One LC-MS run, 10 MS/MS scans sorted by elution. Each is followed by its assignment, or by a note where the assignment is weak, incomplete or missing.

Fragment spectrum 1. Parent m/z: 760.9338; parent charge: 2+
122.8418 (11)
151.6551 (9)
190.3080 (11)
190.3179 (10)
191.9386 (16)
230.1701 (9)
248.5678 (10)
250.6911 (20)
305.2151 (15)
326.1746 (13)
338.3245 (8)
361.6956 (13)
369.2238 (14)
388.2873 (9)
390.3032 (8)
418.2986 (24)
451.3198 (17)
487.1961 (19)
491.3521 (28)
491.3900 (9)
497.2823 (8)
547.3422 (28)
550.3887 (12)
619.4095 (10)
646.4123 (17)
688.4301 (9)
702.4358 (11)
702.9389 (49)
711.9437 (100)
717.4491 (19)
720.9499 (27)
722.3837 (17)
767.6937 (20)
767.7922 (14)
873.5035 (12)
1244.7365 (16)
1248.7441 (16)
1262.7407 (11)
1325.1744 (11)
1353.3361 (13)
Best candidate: [TMTpro]-IEVASS[Phospho]VK[TMTpro]
Posterior probability: 0.90
Runners-up: [TMTpro]-IEVAS[Phospho]SVK[TMTpro] [0.05]
Localization is not certain.
Modified residues: a TMTpro tag on the N-terminus, phosphorylation on S6 and a TMTpro tag on K8; Calculated monoisotopic mass: 1519.8508 Da; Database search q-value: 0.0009; Protein: Sarcoplasmic/endoplasmic reticulum calcium ATPase 2 (Atp2a2, O55143); Order taken from the database: S5-S6
Labelled peaks (best match):
- 451.32: y1
- 550.39: y2
- 418.30: b1
- 547.34: b2
- 646.41: b3
- 717.45: b4
- 619.41: y3-H3PO4
- 873.50: b6-H3PO4
- 390.30: a1
- 711.94: p-H3PO4++
- 305.22: cleaved tag

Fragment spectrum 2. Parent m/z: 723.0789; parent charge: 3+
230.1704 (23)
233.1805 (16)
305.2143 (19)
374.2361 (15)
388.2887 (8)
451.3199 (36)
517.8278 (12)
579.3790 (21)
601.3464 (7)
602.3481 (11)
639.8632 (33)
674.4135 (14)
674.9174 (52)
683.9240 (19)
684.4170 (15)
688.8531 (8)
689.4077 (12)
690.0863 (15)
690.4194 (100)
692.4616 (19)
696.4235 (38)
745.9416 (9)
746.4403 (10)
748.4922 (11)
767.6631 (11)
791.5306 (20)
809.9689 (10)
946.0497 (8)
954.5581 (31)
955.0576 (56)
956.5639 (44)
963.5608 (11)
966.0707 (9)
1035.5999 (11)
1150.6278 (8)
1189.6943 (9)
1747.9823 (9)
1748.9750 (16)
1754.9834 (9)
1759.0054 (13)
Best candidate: [TMTpro]-S[Phospho]LK[TMTpro]DEDVLQK[TMTpro]
Posterior probability: 0.99
Modified residues: a TMTpro tag on the N-terminus, phosphorylation on S1, a TMTpro tag on K3 and a TMTpro tag on K10; Calculated monoisotopic mass: 2166.2119 Da; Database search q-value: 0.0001; Protein: Very-long-chain enoyl-CoA reductase (Tecr, Q9CY27); Order taken from the database: S1-K3, E5-D6
Labelled peaks:
- 451.32: y1
- 579.38: y2
- 692.46: y3
- 791.53: y4
- 1035.60: y6
- 1150.63: y7
- 688.85: b6++
- 517.83: b4-H3PO4++
- 639.86: b6-H3PO4++
- 745.94: b8-H3PO4++
- 809.97: b9-H3PO4++
- 690.42: p-H3PO4+++
- 305.21: cleaved tag
- 746.44: b8-H3PO4++ 13C

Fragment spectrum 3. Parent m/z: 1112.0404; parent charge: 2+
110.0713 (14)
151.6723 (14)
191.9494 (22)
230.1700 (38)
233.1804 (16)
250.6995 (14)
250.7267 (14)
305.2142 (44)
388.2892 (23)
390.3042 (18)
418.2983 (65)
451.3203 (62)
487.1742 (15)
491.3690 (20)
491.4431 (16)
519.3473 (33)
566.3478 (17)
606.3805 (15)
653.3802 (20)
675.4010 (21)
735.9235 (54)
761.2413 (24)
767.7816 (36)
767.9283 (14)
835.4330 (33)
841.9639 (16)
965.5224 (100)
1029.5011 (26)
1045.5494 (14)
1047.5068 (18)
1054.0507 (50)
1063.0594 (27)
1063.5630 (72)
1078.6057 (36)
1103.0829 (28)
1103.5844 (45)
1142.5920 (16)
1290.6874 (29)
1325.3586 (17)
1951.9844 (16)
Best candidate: [TMTpro]-LTSS[Phospho]C[Carbamidomethyl]PDLPSQSDK[TMTpro]
Posterior probability: 0.95
Modified residues: a TMTpro tag on the N-terminus, phosphorylation on S4, carbamidomethylation on C5 and a TMTpro tag on K14; Calculated monoisotopic mass: 2222.0787 Da; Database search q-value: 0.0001; Protein: Syntaxin-17 (Stx17, Q9D0I4); Order taken from the database: S4-C5, P6-D7, P9-Q11
Labelled peaks:
- 451.32: y1
- 566.35: y2
- 653.38: y3
- 965.52: y6
- 1078.61: y7
- 1290.69: y9
- 418.30: b1
- 519.35: b2
- 606.38: b3
- 675.40: b4-H3PO4
- 835.43: b5-H3PO4
- 1047.51: b7-H3PO4
- 390.30: a1
- 1063.06: p-H3PO4++
- 305.21: cleaved tag

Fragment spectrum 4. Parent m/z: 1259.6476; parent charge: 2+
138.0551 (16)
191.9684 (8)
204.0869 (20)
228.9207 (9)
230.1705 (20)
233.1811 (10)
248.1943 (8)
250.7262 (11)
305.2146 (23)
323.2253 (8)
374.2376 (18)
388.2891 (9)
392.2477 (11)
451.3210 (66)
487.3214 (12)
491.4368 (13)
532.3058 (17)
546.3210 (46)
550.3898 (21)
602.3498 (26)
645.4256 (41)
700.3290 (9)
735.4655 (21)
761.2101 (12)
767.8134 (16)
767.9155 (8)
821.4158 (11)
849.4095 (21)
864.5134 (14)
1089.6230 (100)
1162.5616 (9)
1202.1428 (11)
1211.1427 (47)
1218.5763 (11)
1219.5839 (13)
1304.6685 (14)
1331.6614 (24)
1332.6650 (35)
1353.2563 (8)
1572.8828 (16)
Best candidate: [TMTpro]-S[Phospho]LDSC[Carbamidomethyl]PSQGLPQEGQVK[TMTpro]
Posterior probability: 0.90
Modified residues: a TMTpro tag on the N-terminus, phosphorylation on S1, carbamidomethylation on C5 and a TMTpro tag on K17; Calculated monoisotopic mass: 2517.2432 Da; Order taken from the database: S1-D3, S4-L10, P11-Q12, G14-Q15
Labelled peaks:
- 451.32: y1
- 550.39: y2
- 735.47: y4
- 864.51: y5
- 1089.62: y7
- 700.33: b3
- 487.32: b2-H3PO4
- 602.35: b3-H3PO4
- 849.41: b5-H3PO4
- 1218.58: b9-H3PO4
- 1331.66: b10-H3PO4
- 305.21: cleaved tag
- 1219.58: b9-H3PO4 13C
- 1332.67: b10-H3PO4 13C

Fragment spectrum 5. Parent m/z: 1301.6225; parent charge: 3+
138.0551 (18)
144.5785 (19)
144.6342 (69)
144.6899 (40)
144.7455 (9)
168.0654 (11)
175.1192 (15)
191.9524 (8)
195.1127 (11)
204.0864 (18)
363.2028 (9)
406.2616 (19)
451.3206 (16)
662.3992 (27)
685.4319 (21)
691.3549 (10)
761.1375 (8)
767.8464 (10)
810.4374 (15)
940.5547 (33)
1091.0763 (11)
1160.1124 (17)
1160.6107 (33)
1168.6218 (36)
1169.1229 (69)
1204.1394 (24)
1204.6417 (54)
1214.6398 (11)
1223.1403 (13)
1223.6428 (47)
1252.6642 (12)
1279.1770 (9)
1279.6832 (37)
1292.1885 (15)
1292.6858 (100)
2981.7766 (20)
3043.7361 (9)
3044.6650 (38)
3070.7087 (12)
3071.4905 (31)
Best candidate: [TMTpro]-TPS[Phospho]ELHNDNFSLSTIAEGSHPNDDPSAPHK[TMTpro]
Posterior probability: 0.25
Runners-up: [TMTpro]-TPSELHNDNFS[Phospho]LSTIAEGSHPNDDPSAPHK[TMTpro] [0.10]; [TMTpro]-TPSELHNDNFSLS[Phospho]TIAEGSHPNDDPSAPHK[TMTpro] [0.10]; [TMTpro]-TPSELHNDNFSLSTIAEGS[Phospho]HPNDDPSAPHK[TMTpro] [0.05]
Localization is not certain.
Labelled peaks (best match):
- 451.32: y1
- 685.43: y3
- 940.55: y6
- 691.35: y10++
- 406.26: b1

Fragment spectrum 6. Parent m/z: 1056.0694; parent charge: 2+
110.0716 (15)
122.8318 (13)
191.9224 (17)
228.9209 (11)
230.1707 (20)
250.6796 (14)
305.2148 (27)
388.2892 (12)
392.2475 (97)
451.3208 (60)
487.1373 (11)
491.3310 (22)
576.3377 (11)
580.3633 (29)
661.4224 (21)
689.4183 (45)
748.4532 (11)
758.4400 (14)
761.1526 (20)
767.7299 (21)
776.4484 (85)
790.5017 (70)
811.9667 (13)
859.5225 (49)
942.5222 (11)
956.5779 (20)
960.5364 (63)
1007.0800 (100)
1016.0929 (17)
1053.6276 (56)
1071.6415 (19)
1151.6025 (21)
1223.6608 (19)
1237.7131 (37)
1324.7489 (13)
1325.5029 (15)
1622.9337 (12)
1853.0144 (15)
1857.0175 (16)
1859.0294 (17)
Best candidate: [TMTpro]-SPSLSPSPPS[Phospho]PIEK[TMTpro]
Posterior probability: 0.99
Modified residues: a TMTpro tag on the N-terminus, phosphorylation on S10 and a TMTpro tag on K14; Calculated monoisotopic mass: 2110.1208 Da; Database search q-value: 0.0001; Protein: Microtubule-associated protein 1B (Map1b, P14873); Order taken from the database: P2-S3, P6-S7, P8-S10, P11-I12
Labelled peaks:
- 451.32: y1
- 580.36: y2
- 790.50: y4
- 1151.60: y7
- 392.25: b1
- 576.34: b3
- 689.42: b4
- 776.45: b5
- 960.54: b7
- 859.52: y5-H3PO4
- 956.58: y6-H3PO4
- 1053.63: y7-H3PO4
- 1237.71: y9-H3PO4
- 1324.75: y10-H3PO4
- 758.44: b5-H2O
- 942.52: b7-H2O
- 1223.66: b10-H3PO4
- 661.42: a4
- 748.45: a5
- 1007.08: p-H3PO4++
- 305.21: cleaved tag

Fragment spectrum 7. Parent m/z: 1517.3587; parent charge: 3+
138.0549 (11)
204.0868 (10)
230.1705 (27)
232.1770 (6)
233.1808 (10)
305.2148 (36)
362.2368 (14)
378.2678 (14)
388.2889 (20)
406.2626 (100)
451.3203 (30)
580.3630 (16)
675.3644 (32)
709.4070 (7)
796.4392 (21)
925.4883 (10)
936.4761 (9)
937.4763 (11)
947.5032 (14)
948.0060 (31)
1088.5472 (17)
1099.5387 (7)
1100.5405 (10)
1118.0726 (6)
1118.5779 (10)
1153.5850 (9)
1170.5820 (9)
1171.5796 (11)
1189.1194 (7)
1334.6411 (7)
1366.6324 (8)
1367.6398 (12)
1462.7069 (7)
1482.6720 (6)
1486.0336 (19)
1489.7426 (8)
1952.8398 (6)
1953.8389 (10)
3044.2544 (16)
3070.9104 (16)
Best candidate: [TMTpro]-TPGDFNYAYQK[TMTpro]PENAAGS[Phospho]PDEEDYDYESQEK[TMTpro]
Posterior probability: 0.40
Runners-up: [TMTpro]-TPGDFNYAYQK[TMTpro]PENAAGSPDEEDYDYES[Phospho]QEK[TMTpro] [0.20]; [TMTpro]-TPGDFNYAYQK[TMTpro]PENAAGSPDEEDYDY[Phospho]ESQEK[TMTpro] [0.15]; [TMTpro]-TPGDFNYAYQK[TMTpro]PENAAGSPDEEDY[Phospho]DYESQEK[TMTpro] [0.15]
Localization is not certain.
Protein: Microtubule-associated protein 1B (Map1b, P14873)
Labelled peaks (best match):
- 451.32: y1
- 580.36: y2
- 406.26: b1
- 675.36: b4
- 936.48: b6
- 1099.54: b7
- 1170.58: b8
- 947.50: b11++
- 378.27: a1
- 305.21: cleaved tag
- 948.01: b11++ 13C
- 1171.58: b8 13C

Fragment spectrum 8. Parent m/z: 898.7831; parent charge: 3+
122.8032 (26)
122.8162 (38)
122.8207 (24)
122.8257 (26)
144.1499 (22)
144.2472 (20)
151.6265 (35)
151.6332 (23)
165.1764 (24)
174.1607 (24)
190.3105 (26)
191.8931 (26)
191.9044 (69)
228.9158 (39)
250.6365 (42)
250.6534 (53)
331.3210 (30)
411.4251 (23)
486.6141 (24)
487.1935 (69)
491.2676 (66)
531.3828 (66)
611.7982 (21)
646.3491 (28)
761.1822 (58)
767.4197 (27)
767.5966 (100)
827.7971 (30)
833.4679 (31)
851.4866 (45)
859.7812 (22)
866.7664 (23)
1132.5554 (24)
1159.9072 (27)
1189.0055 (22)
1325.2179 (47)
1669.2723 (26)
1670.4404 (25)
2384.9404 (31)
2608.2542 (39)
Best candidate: [TMTpro]-LLLPGS[Phospho]S[Phospho]PSSPEDEVK[TMTpro]DR
Posterior probability: 0.20
Runners-up: [TMTpro]-LLLPGSS[Phospho]PSS[Phospho]PEDEVK[TMTpro]DR [0.15]; [TMTpro]-LLLPGS[Phospho]SPSS[Phospho]PEDEVK[TMTpro]DR [0.10]; [TMTpro]-LLLPGSS[Phospho]PS[Phospho]SPEDEVK[TMTpro]DR [0.05]
Localization is not certain.
Labelled peaks (best match):
- 646.35: y8++
- 531.38: b2
- 1132.56: b7

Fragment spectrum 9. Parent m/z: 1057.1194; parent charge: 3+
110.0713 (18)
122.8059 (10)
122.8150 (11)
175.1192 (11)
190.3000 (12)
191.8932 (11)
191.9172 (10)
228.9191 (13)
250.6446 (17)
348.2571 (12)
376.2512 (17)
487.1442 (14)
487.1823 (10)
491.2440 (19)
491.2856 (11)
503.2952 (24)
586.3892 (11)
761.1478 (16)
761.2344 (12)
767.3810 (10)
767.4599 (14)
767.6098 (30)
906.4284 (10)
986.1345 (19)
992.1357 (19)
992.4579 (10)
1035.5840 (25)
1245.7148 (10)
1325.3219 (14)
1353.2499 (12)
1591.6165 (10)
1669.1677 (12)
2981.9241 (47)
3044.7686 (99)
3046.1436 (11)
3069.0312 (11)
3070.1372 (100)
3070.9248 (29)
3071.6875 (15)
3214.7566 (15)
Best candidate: [TMTpro]-APLSFTNPLHS[Phospho]DDSDS[Phospho]DGGSSDGAVTR
Posterior probability: 0.35
Runners-up: [TMTpro]-APLSFTNPLHSDDS[Phospho]DS[Phospho]DGGSSDGAVTR [0.30]; [TMTpro]-APLSFTNPLHS[Phospho]DDS[Phospho]DSDGGSSDGAVTR [0.20]
Localization is not certain.
Protein: Tyrosine-protein phosphatase non-receptor type 12 (Ptpn12, P35831)
Labelled peaks (best match):
- 175.12: y1
- 503.30: y5
- 906.43: y10
- 376.25: b1
- 586.39: b3
- 1035.58: b7
- 1245.71: b9
- 348.26: a1
- 110.07: immonium H

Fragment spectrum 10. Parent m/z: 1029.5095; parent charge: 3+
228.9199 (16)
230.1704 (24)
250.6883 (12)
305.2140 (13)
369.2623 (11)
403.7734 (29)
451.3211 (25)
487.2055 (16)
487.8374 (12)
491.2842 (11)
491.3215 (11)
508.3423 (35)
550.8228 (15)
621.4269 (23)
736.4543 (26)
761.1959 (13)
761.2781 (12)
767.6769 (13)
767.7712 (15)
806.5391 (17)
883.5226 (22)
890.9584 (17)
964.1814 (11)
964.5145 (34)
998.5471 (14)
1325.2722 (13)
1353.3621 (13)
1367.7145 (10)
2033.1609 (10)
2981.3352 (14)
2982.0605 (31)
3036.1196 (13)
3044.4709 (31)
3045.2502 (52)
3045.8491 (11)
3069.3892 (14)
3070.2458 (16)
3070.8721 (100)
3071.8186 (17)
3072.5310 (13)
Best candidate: [TMTpro]-K[TMTpro]S[Phospho]PVFS[Phospho]DEDSDLDFDIGK[TMTpro]
Posterior probability: 0.45
Runners-up: [TMTpro]-K[TMTpro]S[Phospho]PVFSDEDS[Phospho]DLDFDIGK[TMTpro] [0.45]
Localization is not certain.
Protein: U3 small nucleolar ribonucleoprotein protein MPP10 (Mphosph10, Q810V0)
Labelled peaks (best match):
- 451.32: y1
- 508.34: y2
- 621.43: y3
- 736.45: y4
- 883.52: y5
- 998.55: y6
- 369.26: b1++
- 550.82: b4++
- 806.54: b2-H3PO4
- 403.77: b2-H3PO4++
- 305.21: cleaved tag

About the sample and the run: Organism: Mus musculus. Experimental condition: material: whole brain; time: postnatal day 21; extract: phosphopeptide immunoaffinity enrichment. The proteins were cleaved with trypsin. Instrument: Orbitrap Fusion, HCD.